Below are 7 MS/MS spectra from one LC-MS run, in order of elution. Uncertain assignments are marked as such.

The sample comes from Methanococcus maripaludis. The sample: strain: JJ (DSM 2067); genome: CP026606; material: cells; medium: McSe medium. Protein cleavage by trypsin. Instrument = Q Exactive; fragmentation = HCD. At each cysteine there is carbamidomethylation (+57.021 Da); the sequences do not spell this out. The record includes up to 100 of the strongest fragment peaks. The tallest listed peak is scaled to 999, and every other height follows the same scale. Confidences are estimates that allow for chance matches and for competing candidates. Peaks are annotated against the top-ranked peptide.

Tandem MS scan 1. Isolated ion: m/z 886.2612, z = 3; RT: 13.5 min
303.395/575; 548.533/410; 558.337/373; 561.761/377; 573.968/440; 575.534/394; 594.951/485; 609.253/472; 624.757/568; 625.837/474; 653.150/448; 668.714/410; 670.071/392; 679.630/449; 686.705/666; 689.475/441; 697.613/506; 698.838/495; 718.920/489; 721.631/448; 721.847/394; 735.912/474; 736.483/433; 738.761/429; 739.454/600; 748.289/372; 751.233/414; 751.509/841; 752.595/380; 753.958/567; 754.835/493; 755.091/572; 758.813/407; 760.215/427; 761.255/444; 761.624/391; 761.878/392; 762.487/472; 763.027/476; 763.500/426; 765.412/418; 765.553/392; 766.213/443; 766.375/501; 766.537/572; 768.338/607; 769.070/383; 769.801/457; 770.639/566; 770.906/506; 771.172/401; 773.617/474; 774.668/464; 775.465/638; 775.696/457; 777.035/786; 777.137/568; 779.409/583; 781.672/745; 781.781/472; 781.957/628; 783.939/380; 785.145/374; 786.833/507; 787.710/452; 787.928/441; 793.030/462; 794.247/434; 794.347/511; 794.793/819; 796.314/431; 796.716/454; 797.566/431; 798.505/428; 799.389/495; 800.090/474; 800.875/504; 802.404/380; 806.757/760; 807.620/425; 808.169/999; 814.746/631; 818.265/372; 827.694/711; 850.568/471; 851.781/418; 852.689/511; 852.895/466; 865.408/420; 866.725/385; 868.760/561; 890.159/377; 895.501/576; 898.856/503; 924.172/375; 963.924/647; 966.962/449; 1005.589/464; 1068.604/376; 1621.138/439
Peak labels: no ion series assigned
Likeliest peptide: none found

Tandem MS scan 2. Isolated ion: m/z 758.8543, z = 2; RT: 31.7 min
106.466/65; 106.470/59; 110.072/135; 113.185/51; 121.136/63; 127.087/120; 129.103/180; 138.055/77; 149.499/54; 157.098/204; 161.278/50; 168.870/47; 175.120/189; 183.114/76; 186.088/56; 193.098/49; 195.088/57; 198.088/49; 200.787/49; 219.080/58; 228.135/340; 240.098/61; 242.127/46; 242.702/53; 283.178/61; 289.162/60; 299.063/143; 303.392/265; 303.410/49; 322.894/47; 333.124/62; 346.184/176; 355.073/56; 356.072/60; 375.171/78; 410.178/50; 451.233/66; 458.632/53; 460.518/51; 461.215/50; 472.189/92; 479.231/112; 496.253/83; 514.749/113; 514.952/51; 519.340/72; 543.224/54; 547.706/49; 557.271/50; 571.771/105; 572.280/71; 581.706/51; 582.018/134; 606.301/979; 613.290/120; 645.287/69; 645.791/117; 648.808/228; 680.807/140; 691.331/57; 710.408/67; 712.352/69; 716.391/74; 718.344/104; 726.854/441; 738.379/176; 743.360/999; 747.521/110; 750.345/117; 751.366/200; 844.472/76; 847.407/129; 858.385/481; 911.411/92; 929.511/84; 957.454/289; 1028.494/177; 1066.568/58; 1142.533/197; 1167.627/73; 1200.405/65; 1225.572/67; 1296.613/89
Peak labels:
ion	m/z
y1 +R	175.120
y3 +GG	289.162
y4 +G	346.184
y6 +PY	606.301
y7 +H	743.360
y8 +D	858.385
y9 +V	957.454
y9^2	479.231
y10 +A	1028.494
y10^2	514.749
y11 +N	1142.533
y11^2	571.771
y12^2 +M[Oxidation]	645.287
y13^2 +A	680.807
b2 +GV	157.098
b3 +A	228.135
b4 +M[Oxidation]	375.171
b9	911.411
y12-CH4SO	1225.572
y12-CH4SO^2	613.290
y13-CH4SO	1296.613
y13-CH4SO^2	648.808
b5-NH3	472.189
b6-CH4SO	496.253
b6-NH3	543.224
b9-CH4SO	847.407
a2	129.103
precursor-CH4SO^2	726.854
precursor-NH3^2	750.345
internal NA	186.088
internal AM[Oxidation]	219.080
internal AM[Oxidation]N	333.124
imm(H)	110.072
Likeliest peptide: GVAM[Oxidation]NAVDHPYGGGR
Assignment confidence: 99%

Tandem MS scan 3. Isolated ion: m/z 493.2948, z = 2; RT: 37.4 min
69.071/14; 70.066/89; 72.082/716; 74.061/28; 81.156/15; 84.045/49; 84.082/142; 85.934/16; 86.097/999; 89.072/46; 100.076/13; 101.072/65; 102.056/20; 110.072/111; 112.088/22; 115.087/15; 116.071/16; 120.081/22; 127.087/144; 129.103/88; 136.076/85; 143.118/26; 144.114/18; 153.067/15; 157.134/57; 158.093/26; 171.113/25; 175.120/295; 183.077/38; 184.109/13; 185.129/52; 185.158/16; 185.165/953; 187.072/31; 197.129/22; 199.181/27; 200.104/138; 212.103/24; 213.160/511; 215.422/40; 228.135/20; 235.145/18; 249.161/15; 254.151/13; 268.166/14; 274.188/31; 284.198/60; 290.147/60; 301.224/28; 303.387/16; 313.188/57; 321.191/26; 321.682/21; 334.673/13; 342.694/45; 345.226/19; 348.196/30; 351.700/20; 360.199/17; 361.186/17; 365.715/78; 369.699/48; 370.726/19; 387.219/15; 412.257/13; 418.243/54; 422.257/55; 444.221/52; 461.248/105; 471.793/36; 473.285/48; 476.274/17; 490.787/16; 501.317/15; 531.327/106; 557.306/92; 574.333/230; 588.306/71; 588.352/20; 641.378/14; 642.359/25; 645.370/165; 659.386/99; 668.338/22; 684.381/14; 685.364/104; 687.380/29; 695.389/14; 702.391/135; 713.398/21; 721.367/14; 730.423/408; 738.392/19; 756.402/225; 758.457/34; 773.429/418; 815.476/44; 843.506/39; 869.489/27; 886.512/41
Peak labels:
ion	m/z
y1 +R	175.120
y2 +V	274.188
y4 +NI	501.317
y5 +S	588.352
y6 +G	645.370
y7 +L	758.457
y8 +G	815.476
b2 +K[Acetyl]G	228.135
y1-NH3	158.093
y7-H2O^2	370.726
a1	143.118
imm(V)	72.082
imm(L/I)	86.097
imm(R-NH3)	112.088
Likeliest peptide: K[Acetyl]GLGSNIVR
Assignment confidence: 70%
Lower-ranked matches: [Acetyl]-KGLGSNIVR (prob. 10%)

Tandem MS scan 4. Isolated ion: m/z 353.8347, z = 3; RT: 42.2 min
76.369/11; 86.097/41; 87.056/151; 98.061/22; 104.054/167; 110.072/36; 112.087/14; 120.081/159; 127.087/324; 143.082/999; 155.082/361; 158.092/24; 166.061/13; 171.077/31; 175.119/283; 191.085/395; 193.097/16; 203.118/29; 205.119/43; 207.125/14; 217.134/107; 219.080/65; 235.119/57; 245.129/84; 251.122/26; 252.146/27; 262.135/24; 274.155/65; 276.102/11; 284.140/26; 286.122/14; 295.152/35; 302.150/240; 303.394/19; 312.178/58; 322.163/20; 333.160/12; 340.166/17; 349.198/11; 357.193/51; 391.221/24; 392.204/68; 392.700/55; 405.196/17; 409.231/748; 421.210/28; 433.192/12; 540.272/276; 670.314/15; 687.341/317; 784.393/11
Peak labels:
ion	m/z
y1 +R	175.119
y2 +H	312.178
y3 +P	409.231
y3^2	205.119
y4 +M	540.272
y5 +F	687.341
y6 +P	784.393
y6^2	392.700
y6^3	262.135
y7^2 +G	421.210
b2 +SM	219.080
b3 +G	276.102
y1-NH3	158.092
y2-NH3	295.152
y3-H2O	391.221
y3-NH3	392.204
y5-NH3	670.314
a2	191.085
internal GP-CO	127.087
internal GP	155.082
internal PH-CO	207.125
internal PF-CO	217.134
internal PH	235.119
internal PF	245.129
internal MGP	286.122
internal GPF	302.150
internal MGPF	433.192
imm(M)	104.054
imm(H)	110.072
imm(R-NH3)	112.087
imm(F)	120.081
Likeliest peptide: SMGPFMPHR
Assignment confidence: 99%

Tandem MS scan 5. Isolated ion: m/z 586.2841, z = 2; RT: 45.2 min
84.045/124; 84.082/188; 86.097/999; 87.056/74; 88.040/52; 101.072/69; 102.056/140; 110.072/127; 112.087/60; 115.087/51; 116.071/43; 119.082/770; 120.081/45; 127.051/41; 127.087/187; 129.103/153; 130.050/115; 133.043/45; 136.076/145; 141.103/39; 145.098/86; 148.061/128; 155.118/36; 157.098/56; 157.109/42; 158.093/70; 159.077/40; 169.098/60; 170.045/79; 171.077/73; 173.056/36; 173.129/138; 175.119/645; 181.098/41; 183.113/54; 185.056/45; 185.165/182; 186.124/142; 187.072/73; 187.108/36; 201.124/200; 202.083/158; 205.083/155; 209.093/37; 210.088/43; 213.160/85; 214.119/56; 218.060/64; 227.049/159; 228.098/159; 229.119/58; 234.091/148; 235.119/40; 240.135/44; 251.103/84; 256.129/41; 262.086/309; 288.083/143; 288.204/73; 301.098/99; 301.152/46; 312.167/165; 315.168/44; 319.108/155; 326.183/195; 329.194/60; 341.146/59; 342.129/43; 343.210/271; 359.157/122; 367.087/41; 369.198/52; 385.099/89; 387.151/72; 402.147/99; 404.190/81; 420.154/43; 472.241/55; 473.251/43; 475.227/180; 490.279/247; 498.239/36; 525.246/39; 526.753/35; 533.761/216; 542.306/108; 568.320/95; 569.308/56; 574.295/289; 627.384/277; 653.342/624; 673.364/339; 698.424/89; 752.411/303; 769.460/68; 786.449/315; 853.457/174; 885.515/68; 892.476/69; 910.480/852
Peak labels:
ion	m/z
y1 +R	175.119
y3 +PA	343.210
y4 +F	490.279
y5 +Y	653.342
y6 +V	752.411
y7 +T	853.457
y8 +G	910.480
b2 +TC	262.086
b3 +G	319.108
b4 +T	420.154
y1-H2O	157.109
y1-NH3	158.093
y3-NH3	326.183
y4-NH3	473.251
y8-H2O	892.476
y9-H2O^2	526.753
b3-H2O	301.098
b4-H2O	402.147
a2	234.091
imm(R-NH3)	112.087
imm(F)	120.081
imm(C(cam))	133.043
imm(Y)	136.076
Likeliest peptide: TCGTVYFPAR
Assignment confidence: 99%

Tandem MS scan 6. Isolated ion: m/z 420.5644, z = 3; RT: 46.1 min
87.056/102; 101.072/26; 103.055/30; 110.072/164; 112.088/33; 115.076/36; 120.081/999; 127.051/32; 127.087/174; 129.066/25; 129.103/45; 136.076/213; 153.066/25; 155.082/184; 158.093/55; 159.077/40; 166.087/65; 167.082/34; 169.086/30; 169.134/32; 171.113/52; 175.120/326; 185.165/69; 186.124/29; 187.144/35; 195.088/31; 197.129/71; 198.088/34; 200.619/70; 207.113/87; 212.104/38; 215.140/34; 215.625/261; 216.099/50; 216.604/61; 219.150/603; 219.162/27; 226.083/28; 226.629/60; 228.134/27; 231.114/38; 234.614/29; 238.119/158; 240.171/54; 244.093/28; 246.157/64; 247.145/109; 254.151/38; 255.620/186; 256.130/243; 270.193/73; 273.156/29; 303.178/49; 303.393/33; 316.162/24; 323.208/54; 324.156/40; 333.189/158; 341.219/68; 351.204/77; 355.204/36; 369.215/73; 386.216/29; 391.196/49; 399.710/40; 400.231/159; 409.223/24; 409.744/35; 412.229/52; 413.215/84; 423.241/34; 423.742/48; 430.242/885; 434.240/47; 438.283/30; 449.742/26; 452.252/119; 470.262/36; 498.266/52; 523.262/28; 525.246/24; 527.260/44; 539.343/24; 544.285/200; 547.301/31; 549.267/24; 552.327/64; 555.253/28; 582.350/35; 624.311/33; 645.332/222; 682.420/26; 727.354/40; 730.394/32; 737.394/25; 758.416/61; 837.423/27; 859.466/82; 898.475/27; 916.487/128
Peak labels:
ion	m/z
y1 +R	175.120
y2 +A	246.157
y3 +S	333.189
y4 +P	430.242
y4^2	215.625
y5 +N	544.285
y6 +T	645.332
y7 +L	758.416
y8 +T	859.466
y9 +G	916.487
b2 +FV	247.145
y1-NH3	158.093
y3-NH3	316.162
y4-H2O	412.229
y4-NH3	413.215
y4-NH3^2	207.113
y5-NH3	527.260
y9-H2O	898.475
y9-H2O^2	449.742
y10-H2O^2	498.266
a2	219.150
internal PG-CO	127.087
internal PG	155.082
internal GT	159.077
internal VP-CO	169.134
internal TL-CO	187.144
internal VP	197.129
internal TN-H2O	198.088
internal NP	212.104
internal TL	215.140
internal TN	216.099
internal PGT-H2O	238.119
internal VPG	254.151
internal PGT	256.130
internal PGTL	369.215
internal PGTLT	470.262
imm(N)	87.056
imm(R-NH3)	112.088
imm(F)	120.081
Likeliest peptide: FVPGTLTNPSAR
Assignment confidence: 99%

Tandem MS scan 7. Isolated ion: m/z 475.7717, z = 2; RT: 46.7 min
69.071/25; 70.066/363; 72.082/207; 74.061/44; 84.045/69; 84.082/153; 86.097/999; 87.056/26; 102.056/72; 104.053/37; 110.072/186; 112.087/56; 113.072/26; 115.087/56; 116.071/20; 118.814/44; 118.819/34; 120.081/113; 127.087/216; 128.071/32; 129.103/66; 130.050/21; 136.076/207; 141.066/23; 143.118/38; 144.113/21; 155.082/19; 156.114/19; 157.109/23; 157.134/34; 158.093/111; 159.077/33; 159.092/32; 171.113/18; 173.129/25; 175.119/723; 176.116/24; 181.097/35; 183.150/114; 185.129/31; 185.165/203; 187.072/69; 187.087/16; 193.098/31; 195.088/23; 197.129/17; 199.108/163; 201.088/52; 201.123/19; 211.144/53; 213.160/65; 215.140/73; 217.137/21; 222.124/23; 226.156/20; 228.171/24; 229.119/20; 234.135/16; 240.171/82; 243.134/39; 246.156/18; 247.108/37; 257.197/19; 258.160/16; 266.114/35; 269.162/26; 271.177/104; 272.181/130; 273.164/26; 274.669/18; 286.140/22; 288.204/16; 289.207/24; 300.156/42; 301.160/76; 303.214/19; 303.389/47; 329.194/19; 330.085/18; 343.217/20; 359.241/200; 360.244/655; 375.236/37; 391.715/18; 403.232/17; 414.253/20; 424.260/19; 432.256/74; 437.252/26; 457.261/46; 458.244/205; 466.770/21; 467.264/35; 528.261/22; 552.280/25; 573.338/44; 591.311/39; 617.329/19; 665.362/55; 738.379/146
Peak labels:
ion	m/z
y1 +R	175.119
y3 +VT	375.236
y5 +DT	591.311
y6 +F	738.379
b2 +IV	213.160
y1-H2O	157.109
y1-NH3	158.093
a2	185.165
imm(V)	72.082
imm(T)	74.061
imm(L/I)	86.097
imm(R-NH3)	112.087
imm(F)	120.081
Likeliest peptide: IVFDTVTR
Assignment confidence: 30%